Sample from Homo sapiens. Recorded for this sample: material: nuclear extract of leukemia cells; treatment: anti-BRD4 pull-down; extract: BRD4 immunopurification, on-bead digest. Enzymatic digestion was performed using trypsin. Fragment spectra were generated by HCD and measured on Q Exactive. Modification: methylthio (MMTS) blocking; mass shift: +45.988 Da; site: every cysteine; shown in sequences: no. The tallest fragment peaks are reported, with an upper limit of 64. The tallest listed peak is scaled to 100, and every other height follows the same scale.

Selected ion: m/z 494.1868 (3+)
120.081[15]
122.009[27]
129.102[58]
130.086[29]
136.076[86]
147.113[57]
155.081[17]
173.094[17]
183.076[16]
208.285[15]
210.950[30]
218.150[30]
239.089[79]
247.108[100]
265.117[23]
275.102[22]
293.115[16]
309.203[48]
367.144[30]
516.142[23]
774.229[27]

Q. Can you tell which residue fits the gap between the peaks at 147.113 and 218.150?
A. Spacing 71.037 -> alanine (A), residue mass 71.037.

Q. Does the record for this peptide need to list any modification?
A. No, there is none to report.

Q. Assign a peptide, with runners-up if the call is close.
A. EYEATLEECCAK (99%)

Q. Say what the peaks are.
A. 129.102 (y1-H2O+), 130.086 (y1-NH3+), 136.076 (immonium Y), 147.113 (y1+), 155.081 (internal AT-H2O), 173.094 (internal AT), 218.150 (y2+), 265.117 (a2+), 275.102 (b2-H2O+), 293.115 (b2+), 367.144 (y3+), 516.142 (y4+), 774.229 (y6+)

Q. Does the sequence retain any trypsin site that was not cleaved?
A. There are none.